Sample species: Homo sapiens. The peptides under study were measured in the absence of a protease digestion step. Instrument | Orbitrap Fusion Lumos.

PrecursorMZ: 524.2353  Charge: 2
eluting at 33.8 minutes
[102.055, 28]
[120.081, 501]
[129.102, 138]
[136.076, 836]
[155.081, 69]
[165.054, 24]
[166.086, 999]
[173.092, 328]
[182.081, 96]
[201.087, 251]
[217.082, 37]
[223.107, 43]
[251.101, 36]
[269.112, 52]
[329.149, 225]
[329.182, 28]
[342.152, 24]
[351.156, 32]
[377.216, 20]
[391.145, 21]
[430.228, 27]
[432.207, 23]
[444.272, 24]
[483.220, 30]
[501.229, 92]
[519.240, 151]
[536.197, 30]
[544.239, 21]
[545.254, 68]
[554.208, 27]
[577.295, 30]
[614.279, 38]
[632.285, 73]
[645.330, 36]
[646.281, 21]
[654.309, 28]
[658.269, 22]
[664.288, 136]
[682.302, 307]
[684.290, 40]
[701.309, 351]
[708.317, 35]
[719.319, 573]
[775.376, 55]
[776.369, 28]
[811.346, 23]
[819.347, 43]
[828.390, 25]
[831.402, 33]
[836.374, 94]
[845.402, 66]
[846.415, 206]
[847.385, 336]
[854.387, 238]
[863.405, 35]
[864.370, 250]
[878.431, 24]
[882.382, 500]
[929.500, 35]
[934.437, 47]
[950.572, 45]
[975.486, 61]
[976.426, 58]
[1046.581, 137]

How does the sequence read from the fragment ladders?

From precursor m/z 524.2353 and charge 2+, the neutral mass comes to 1046.456 Da.

Beginning at water plus a proton (19.018), read the y ions from the C-terminus:
y1 166.086: +147.068 = F
y2 329.149: +163.063 = Y
y ion 847.385: +518.236 = an open gap
y ion 976.426: +129.041 = E
Step from the final y ion to the whole peptide (MH+): 71.04 = A

b ladder from the N-terminus, baseline proton = 1.007:
b2 201.087: +200.080 = a mass that would fit A + E, or C + P
b3 329.182: +128.095 = K
b4 430.228: +101.046 = T
b5 545.254: +115.026 = D
b6 632.285: +87.031 = S
b7 719.319: +87.034 = S
b8 882.382: +163.063 = Y
Last b ion to MH+ minus water: 147.07 = F

The peptide comes out as AEKTDSSYF, calculated mass 1046.456 Da.

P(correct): 0.99
Explained peaks: 166.086 y1+, 329.149 y2+, 847.385 y7+, 976.426 y8+, 201.087 b2+, 329.182 b3+, 430.228 b4+, 545.254 b5+, 632.285 b6+, 719.319 b7+, 882.382 b8+, 614.279 b6-H2O+, 701.309 b7-H2O+, 351.156 b7-H2O++, 864.370 b8-H2O+, 173.092 a2+, 854.387 a8+, 217.082 int. TD, 223.107 int. SY-CO, 251.101 int. SY, 391.145 int. TDSS, 432.207 int. KTDS, 102.055 imm E, 120.081 imm F, 136.076 imm Y